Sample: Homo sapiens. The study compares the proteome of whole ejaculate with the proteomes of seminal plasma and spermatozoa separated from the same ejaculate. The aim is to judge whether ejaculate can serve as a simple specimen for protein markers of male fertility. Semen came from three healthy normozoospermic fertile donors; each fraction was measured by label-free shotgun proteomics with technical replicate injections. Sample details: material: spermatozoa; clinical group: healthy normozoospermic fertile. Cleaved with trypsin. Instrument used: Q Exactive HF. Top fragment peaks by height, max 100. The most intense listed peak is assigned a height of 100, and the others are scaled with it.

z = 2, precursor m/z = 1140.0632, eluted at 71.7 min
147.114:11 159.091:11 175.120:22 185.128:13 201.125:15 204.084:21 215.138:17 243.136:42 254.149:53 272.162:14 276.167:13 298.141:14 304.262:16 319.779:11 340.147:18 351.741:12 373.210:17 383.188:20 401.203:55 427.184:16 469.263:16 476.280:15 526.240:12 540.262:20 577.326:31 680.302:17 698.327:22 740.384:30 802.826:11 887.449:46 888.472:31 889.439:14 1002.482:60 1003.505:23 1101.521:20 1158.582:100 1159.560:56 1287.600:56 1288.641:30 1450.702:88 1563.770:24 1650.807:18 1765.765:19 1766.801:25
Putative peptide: ASIEIDSLYEGVDFYTSITR
Match probability: 99%
Runners-up: n/a
PTMs: none | Formula: C102H155N23O36 | Monoisotopic mass: 2278.1005 Da | Precursor error: +5.0 ppm | Share of listed intensity explained: 63% | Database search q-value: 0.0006 | Source protein: Heat shock-related 70 kDa protein 2 (HSPA2, P54652) | Protein positions: 283-302 | Protein's organism: Homo sapiens | Observed mass: 2278.112 Da | Termini: one end was not made by the enzyme
Peaks accounted for: 175.120: y1, 201.125: internal SI, 215.138: internal IT, 243.136: internal IE, 254.149: b3-H2O, 272.162: b3, 276.167: y2, 373.210: a4, 383.188: b4-H2O, 401.203: b4, 476.280: y4, 577.326: y5, 698.327: b7-H2O, 740.384: y6, 887.449: y7, 1002.482: y8, 1158.582: y10, 1287.600: y11, 1450.702: y12, 1563.770: y13, 1650.807: y14